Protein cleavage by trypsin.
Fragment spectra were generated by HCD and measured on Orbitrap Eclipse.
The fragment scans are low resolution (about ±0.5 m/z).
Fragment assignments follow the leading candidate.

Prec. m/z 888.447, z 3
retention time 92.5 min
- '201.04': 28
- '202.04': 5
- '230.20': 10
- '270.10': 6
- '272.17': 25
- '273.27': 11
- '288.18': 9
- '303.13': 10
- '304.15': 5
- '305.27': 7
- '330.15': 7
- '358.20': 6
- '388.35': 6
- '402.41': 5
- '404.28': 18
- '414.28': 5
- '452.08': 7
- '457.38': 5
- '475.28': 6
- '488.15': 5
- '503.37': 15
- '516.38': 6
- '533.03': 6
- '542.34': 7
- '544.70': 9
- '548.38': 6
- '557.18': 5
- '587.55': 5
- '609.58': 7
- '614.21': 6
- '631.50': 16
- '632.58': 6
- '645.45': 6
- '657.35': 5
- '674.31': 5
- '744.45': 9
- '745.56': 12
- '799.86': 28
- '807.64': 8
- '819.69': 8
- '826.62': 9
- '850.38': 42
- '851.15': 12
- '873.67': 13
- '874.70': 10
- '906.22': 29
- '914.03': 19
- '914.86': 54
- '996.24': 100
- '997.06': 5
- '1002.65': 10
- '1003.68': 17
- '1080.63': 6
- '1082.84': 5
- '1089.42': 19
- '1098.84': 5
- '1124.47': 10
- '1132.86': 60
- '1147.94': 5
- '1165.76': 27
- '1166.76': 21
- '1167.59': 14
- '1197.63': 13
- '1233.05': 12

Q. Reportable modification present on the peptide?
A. Yes, the peptide is modified: a TMTpro tag on K10.

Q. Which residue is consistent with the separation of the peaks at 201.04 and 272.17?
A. Observed 71.13, residue mass 71.04, matched to alanine (A).

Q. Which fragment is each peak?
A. 201.04 (b2); 272.17 (b3); 303.13 (y3); 404.28 (y4); 488.15 (b5); 503.37 (y5); 631.50 (y6); 632.58 (y6 M+1); 674.31 (b6); 744.45 (y7); 799.86 (y11++); 850.38 (y12++); 873.67 (y8); 914.03 (y13++); 1002.65 (y9); 1165.76 (y10); 1166.76 (y10 M+1)

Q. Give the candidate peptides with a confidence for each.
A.
#1 AEAESWYQTK(+304.21)YEELQVTAGR, 99%

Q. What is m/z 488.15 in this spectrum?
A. The peak at m/z 488.15 is the ion b5, which here means the first 5 residues (AEAES), charge 1+.

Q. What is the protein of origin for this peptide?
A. Keratin, type II cytoskeletal 75 (KRT75, O95678), residues 336 to 355; it is shared, with other genes numbering 2.

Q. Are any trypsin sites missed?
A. The enzyme failed to cut after K10, giving a count of 1.

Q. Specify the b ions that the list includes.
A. b2, b3, b5 and b6.